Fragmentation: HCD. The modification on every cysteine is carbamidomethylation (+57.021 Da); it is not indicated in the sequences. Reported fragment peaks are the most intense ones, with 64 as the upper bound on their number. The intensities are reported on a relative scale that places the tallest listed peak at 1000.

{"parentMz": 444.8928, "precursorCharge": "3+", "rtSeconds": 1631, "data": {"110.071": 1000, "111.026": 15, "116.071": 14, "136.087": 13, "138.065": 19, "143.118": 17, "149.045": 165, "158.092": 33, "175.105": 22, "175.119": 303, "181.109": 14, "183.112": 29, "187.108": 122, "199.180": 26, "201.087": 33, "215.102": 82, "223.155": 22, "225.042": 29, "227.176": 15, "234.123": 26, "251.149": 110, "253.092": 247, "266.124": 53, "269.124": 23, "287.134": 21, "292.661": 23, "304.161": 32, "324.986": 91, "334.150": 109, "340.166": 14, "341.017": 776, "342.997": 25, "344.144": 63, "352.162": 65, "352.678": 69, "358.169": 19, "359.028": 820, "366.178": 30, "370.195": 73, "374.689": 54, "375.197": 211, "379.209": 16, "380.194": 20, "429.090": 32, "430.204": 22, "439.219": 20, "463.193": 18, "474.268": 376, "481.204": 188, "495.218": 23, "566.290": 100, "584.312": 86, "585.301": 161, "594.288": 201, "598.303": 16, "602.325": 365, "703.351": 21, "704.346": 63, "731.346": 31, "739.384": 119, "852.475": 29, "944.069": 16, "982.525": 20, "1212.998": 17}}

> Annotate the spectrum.
175.119 y1 | 304.161 y2 | 375.197 y3 | 474.268 y4 | 602.325 y5 | 739.384 y6 | 370.195 y6^2+ | 852.475 y7 | 598.303 y10^2+ | 253.092 b2 | 352.162 b3 | 481.204 b4 | 594.288 b5 | 731.346 b6 | 366.178 b6^2+ | 430.204 b7^2+ | 158.092 y1-NH3 | 287.134 y2-NH3 | 358.169 y3-NH3 | 584.312 y5-H2O | 585.301 y5-NH3 | 292.661 y5-H2O^2+ | 334.150 b3-H2O | 463.193 b4-H2O | 566.290 a5 | 703.351 a6 | 439.219 prec-NH3^3+ | 187.108 DV-CO internal | 201.087 AE internal | 215.102 DV internal | 223.155 LH-CO internal | 251.149 LH internal | 266.124 HQ internal | 344.144 DVE internal | 379.209 LHQ internal | 380.194 ELH internal | 110.071 imm H

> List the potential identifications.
{"HDVELHQVAER": "confident, 99%"}